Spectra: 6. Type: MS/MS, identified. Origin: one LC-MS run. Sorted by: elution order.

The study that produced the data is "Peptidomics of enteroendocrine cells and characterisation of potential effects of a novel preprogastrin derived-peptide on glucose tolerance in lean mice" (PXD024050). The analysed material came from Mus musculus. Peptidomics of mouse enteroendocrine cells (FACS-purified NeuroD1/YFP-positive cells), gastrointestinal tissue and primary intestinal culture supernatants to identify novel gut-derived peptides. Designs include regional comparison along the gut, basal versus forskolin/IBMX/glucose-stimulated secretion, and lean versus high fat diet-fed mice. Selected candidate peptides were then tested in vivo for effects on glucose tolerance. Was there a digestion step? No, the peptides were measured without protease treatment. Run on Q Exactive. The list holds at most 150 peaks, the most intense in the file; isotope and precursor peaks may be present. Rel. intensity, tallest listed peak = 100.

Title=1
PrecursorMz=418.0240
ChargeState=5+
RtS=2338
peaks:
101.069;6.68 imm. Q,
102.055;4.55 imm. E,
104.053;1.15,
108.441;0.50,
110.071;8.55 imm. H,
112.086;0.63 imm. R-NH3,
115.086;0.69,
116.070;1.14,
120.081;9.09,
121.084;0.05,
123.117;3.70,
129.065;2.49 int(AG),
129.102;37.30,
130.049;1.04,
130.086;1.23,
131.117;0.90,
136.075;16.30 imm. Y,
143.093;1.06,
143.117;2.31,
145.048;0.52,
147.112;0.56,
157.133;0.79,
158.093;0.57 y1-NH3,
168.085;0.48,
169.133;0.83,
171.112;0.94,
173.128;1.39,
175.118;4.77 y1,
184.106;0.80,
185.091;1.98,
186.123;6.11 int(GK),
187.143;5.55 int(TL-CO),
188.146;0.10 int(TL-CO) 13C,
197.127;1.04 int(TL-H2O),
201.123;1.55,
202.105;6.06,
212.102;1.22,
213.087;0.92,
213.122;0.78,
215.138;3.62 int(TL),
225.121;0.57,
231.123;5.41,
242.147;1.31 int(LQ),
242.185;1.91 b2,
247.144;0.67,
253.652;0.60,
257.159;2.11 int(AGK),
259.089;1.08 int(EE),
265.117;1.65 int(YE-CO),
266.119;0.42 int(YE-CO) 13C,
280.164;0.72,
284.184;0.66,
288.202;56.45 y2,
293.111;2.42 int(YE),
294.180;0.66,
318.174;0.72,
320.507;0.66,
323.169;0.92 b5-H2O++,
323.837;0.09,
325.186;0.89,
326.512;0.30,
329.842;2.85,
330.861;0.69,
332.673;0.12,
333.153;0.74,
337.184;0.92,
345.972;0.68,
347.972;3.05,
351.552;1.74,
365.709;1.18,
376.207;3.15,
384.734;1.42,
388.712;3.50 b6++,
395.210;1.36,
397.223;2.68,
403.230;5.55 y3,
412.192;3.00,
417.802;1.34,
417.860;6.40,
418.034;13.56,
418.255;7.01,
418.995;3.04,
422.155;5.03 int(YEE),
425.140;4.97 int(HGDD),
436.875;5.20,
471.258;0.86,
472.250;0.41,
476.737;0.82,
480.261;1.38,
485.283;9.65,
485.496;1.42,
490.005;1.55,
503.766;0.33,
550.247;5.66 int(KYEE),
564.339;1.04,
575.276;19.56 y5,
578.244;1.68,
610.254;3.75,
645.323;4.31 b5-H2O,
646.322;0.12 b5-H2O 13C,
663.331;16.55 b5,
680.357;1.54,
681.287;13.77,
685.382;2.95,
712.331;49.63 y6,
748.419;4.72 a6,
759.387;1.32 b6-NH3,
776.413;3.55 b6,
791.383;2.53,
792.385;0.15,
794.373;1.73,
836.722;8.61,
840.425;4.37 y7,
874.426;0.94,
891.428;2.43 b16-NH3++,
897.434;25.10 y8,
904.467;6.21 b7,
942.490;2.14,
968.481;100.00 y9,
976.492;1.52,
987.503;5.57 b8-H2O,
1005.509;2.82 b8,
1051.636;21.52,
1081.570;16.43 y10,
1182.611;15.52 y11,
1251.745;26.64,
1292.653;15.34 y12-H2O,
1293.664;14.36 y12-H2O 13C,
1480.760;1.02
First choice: IKYEELQTLAGKHGDDLR
Probability correct: 0.99

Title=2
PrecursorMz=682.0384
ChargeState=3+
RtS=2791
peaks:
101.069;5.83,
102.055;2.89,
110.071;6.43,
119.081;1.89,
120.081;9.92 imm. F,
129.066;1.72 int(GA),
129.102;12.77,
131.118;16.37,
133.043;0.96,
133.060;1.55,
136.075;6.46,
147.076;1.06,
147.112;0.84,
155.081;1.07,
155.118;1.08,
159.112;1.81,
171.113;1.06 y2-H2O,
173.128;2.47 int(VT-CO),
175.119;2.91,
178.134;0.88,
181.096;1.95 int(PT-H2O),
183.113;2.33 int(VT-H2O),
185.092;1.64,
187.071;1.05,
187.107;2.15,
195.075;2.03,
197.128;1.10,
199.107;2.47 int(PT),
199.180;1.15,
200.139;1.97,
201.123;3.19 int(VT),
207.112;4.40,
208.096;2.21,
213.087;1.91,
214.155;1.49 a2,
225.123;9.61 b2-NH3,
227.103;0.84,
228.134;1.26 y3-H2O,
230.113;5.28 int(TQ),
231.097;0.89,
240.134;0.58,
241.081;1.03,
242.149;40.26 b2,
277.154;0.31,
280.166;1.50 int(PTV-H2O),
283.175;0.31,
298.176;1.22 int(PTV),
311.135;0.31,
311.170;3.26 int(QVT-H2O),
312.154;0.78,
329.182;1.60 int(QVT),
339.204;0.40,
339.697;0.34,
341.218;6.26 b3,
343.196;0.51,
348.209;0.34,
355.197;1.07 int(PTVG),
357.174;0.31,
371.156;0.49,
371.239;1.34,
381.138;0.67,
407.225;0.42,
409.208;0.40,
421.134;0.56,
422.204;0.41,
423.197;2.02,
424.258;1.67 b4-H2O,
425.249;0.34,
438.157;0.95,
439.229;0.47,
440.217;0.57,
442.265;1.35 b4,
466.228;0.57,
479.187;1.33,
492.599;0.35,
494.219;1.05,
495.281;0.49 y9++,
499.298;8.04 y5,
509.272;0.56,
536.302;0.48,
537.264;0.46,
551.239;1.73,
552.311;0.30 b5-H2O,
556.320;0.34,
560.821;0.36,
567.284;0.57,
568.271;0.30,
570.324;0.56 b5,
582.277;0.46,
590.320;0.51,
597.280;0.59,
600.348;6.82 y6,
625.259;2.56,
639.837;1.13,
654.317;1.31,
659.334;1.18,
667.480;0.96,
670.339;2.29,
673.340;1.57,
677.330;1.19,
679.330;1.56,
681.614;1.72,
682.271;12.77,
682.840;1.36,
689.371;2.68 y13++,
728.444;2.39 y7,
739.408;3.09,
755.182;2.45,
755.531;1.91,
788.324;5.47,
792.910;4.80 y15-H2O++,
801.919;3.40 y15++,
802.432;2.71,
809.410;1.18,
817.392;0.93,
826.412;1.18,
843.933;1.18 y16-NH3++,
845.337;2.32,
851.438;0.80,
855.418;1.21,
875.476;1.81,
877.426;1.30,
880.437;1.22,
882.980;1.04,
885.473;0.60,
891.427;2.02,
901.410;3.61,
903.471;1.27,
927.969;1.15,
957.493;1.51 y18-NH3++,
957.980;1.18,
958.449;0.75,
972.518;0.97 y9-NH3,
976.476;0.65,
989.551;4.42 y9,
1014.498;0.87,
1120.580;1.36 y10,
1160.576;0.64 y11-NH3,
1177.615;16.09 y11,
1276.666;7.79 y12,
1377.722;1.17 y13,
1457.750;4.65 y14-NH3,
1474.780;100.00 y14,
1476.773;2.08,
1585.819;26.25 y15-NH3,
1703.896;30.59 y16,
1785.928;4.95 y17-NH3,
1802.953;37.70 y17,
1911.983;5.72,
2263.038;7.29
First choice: LQVTQPTVGMNFKTPRGAV
Probability correct: 0.99

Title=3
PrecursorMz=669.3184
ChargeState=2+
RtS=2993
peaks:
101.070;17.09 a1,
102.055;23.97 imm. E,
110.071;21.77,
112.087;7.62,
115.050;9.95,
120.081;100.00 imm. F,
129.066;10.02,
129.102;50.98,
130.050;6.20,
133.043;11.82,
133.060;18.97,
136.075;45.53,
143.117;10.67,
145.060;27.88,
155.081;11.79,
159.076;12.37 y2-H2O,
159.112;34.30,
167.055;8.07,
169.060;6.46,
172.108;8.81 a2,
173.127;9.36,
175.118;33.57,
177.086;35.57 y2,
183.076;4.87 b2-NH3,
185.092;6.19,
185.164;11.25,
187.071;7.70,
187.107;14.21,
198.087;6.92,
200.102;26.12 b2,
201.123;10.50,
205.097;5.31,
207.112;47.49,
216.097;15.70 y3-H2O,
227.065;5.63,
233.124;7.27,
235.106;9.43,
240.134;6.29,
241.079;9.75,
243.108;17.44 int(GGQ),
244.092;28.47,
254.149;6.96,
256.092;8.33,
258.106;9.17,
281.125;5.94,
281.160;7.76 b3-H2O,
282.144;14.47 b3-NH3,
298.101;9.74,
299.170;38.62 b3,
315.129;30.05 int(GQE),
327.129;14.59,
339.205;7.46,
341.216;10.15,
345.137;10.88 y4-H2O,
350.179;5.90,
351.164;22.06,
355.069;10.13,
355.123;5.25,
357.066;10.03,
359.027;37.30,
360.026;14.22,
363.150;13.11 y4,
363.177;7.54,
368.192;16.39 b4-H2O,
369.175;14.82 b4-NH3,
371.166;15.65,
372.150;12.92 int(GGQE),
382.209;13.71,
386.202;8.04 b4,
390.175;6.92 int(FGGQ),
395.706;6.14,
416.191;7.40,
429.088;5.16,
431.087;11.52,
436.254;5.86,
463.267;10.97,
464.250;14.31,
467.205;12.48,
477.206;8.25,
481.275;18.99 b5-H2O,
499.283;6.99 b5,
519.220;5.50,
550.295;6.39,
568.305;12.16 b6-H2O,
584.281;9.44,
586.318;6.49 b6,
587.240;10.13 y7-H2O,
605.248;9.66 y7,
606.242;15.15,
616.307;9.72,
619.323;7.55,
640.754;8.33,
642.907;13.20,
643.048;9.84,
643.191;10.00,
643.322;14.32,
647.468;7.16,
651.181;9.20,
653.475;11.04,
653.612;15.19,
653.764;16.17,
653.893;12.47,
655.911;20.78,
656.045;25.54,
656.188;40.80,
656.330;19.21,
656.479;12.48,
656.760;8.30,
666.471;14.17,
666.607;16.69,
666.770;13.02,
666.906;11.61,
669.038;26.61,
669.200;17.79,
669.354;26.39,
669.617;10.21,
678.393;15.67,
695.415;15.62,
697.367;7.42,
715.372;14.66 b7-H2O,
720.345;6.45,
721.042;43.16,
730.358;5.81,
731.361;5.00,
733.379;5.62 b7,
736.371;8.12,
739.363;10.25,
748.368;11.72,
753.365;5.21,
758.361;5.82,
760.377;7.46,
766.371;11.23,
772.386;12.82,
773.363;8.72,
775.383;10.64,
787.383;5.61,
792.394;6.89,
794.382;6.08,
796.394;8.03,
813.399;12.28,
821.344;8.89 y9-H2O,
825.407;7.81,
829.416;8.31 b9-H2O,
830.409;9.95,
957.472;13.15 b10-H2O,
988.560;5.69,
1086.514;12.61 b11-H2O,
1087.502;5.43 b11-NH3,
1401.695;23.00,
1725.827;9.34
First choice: QAVSISFGGQEGSA
Probability correct: 0.90

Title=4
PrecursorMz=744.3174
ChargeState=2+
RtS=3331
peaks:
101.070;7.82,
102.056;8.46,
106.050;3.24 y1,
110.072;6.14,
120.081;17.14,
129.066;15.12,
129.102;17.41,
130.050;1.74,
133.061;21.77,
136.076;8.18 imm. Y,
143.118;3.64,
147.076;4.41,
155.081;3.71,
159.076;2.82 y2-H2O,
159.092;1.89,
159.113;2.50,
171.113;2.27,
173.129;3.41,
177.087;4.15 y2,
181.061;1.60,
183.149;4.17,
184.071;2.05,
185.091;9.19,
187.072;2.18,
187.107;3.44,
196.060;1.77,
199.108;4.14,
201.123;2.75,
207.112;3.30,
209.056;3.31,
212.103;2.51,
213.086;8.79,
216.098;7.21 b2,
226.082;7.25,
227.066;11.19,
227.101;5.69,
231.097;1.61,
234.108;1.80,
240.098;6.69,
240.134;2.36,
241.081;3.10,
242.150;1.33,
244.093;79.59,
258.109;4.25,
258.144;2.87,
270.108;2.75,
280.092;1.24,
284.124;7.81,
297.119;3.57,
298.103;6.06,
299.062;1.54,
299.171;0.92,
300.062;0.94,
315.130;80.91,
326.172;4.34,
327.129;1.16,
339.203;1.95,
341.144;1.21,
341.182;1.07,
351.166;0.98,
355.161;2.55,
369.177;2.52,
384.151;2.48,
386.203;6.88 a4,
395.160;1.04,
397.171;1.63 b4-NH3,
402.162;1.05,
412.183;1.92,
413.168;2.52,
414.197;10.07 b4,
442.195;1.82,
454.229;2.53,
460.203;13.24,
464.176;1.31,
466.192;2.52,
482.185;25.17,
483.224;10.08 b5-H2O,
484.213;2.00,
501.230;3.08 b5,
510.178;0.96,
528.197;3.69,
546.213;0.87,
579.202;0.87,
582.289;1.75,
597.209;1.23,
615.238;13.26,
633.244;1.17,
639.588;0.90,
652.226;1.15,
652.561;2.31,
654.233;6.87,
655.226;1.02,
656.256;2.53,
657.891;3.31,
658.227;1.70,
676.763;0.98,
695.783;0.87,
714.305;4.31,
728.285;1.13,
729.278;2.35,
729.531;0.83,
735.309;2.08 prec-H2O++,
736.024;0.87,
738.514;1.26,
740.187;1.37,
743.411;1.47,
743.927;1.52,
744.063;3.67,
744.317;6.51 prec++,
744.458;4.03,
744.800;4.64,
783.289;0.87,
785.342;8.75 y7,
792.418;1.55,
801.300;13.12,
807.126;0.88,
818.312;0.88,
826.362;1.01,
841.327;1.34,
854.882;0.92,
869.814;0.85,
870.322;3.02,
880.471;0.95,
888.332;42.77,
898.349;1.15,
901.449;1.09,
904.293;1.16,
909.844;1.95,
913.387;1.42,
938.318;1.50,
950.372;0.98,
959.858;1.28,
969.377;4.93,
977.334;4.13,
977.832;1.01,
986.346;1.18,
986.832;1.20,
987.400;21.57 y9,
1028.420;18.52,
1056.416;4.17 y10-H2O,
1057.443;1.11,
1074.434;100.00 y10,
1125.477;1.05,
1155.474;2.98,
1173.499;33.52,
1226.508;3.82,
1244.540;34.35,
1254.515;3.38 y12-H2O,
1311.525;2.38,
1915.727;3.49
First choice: TNPTSSDSYSDRAS
Probability correct: 0.90

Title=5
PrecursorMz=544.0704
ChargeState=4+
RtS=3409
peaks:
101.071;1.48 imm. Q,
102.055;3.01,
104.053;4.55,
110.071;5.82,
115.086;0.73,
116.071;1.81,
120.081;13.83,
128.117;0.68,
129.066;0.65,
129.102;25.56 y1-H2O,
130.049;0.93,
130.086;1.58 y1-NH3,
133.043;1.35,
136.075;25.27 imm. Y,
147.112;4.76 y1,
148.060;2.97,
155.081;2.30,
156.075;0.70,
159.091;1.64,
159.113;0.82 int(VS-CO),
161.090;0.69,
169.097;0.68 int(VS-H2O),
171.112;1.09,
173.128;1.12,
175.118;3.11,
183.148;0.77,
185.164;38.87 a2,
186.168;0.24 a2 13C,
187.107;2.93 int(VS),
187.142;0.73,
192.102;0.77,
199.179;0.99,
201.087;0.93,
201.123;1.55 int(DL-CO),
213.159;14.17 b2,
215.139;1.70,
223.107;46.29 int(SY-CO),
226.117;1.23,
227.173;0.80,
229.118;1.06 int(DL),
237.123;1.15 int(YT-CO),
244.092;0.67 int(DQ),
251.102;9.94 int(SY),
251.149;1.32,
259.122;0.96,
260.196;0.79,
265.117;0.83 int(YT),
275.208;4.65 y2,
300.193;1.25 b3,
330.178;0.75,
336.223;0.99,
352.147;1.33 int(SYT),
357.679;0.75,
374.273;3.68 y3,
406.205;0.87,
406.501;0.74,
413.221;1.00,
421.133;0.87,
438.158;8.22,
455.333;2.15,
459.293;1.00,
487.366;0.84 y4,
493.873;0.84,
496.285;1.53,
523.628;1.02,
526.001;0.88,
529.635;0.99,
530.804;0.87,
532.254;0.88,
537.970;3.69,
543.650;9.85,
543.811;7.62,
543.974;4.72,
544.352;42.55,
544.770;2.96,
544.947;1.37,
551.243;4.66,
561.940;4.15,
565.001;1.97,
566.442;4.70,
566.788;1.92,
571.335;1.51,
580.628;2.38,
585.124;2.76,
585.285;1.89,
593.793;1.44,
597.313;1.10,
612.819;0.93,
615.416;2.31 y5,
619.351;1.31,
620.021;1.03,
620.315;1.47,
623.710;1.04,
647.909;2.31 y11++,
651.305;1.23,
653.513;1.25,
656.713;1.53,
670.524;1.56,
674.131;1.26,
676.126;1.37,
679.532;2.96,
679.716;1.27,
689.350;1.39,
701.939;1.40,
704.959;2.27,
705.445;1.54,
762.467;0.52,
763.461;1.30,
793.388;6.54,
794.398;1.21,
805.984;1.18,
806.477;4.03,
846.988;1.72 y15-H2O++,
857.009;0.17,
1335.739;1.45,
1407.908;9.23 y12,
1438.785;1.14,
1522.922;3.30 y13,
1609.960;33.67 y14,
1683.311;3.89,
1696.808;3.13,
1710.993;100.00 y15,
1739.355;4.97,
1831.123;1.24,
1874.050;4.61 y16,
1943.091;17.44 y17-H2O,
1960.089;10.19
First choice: IVSYTSDLPRIVVDQIVKK
Probability correct: 0.99

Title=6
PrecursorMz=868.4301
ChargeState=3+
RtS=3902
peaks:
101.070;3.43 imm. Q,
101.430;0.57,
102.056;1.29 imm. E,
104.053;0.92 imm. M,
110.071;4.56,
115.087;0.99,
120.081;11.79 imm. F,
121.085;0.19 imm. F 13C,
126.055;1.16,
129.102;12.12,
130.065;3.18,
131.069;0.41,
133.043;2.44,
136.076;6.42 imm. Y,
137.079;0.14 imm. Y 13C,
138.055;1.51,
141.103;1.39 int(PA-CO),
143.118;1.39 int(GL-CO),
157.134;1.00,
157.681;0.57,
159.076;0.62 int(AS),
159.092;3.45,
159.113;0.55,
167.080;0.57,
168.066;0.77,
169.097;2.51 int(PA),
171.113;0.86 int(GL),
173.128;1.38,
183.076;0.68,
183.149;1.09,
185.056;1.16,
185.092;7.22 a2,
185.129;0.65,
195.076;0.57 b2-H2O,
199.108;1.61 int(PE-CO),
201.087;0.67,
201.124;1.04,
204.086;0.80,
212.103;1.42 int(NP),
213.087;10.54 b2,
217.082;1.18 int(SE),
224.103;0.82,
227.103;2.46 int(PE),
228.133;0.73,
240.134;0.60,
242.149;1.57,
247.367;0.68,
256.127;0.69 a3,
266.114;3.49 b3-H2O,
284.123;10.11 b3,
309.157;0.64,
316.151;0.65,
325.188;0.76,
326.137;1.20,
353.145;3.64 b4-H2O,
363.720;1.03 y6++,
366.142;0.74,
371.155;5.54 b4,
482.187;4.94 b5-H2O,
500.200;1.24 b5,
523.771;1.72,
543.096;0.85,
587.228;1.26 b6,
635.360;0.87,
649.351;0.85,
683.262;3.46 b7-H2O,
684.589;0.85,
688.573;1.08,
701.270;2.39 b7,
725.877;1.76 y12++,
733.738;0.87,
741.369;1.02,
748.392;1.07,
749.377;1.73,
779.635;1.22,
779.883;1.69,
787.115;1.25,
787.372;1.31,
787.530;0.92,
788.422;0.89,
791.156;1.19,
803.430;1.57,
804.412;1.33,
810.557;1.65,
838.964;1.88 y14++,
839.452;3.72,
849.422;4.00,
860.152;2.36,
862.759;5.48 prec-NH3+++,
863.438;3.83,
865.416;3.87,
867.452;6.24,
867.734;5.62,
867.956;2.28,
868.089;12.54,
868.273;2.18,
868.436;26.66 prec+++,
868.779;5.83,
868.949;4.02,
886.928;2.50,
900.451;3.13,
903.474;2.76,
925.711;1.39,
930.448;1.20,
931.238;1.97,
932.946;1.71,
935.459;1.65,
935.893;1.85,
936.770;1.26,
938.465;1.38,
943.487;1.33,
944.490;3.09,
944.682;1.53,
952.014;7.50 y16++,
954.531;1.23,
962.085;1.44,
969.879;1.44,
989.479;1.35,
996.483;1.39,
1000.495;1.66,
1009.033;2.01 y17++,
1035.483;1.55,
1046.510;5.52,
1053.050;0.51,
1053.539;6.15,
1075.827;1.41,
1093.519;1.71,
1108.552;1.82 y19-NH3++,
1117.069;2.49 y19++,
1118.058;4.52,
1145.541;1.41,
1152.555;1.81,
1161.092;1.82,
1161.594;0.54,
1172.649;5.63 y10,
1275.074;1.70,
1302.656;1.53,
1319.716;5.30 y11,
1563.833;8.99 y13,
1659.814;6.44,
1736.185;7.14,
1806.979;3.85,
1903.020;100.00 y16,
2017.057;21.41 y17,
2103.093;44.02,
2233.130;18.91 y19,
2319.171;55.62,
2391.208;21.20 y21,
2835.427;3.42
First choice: DPASESNPELLMFPSVYPGLRRQ
Probability correct: 0.90